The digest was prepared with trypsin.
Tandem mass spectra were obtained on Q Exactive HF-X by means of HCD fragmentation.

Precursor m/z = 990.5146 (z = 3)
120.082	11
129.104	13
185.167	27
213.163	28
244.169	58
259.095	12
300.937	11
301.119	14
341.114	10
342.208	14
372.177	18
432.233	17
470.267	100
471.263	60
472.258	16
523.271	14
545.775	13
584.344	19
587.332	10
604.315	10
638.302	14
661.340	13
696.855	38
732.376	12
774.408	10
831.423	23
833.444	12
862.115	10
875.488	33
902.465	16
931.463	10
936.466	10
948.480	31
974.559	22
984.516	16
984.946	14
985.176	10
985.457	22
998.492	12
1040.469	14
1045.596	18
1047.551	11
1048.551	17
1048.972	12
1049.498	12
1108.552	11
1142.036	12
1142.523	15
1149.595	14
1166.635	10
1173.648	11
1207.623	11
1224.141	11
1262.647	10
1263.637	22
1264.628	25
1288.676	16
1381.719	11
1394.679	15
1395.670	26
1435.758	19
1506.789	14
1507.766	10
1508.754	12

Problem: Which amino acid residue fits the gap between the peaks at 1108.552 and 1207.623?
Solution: The residue matching the gap of 99.071 is valine (V), residue mass 99.068.

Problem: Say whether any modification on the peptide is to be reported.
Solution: Yes, deamidation on N7.

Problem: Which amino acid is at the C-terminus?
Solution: Residue: lysine (K).

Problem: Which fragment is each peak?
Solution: 120.082 -> immonium F, 129.104 -> y(1)-18, 432.233 -> y(4), 523.271 -> b(6), 545.775 -> b(12)-18^2+, 587.332 -> y(11)^2+, 604.315 -> b(13)^2+, 638.302 -> b(7), 661.340 -> b(14)^2+, 696.855 -> b(15)^2+, 732.376 -> b(16)^2+, 875.488 -> y(8), 936.466 -> b(10), 974.559 -> y(9), 984.516 -> p-18^3+, 998.492 -> b(21)^2+, 1045.596 -> y(10), 1108.552 -> b(12), 1173.648 -> y(11), 1207.623 -> b(13), 1224.141 -> y(24)^2+, 1288.676 -> y(12), 1435.758 -> y(13), 1506.789 -> y(14)

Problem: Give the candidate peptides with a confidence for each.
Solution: ATGGVHN[Deamidated]AQVTAVNAAAFDQAVSSLRPMGK
Confidence: high, 98%

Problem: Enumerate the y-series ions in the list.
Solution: y4, y8, y9, y10, y11, y12, y13, y14 and y24.

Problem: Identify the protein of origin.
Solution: Alcohol dehydrogenase (adhP, A0AB35G155, Leuconostoc gelidum), residues 239 to 268 (shared; other genes: 2).

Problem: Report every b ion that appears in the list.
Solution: b6, b7, b10, b12, b13, b14, b15, b16 and b21.

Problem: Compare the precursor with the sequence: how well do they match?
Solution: The theoretical value, m/z 990.5014, yields a relative error of +13.3 ppm.